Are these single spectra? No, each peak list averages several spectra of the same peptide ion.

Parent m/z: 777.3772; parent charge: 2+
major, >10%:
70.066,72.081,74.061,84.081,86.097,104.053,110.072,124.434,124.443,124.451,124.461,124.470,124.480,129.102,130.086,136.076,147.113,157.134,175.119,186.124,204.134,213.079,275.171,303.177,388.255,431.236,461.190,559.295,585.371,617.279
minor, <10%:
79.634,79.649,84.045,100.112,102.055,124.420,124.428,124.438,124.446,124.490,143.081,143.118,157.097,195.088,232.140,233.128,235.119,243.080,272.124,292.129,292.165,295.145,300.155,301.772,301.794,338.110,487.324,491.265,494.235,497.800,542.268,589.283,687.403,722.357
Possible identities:
- GVHEGH(ph)VAAEVIAGK, probability 99%
Modifications: phosphorylation on H6 | Monoisotopic mass: 1552.7399 Da | Matched intensity: 48% | From protein: Dihydrolipoyl dehydrogenase (lpdA, P0A9P0) | Species: Escherichia coli | Order not fixed by the main ion series: G1-V2, H3-A8, A9-E10
Fragment matches: y1 (147.113); y2 (204.134); y3 (275.171); y4 (388.255); y5 (487.324); y7 (687.403); b2 (157.097); y1-NH3 (130.086); y2-H2O (186.124); a2 (129.102); int(AA) (143.081); int(AAE) (272.124); int(AEV) (300.155); imm. V (72.081); imm. E-H2O (84.045); imm. K-NH3 (84.081); imm. L/I (86.097); imm. E (102.055); imm. H (110.072)

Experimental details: The biological source of the sample is Escherichia coli. Fragmentation used: HCD.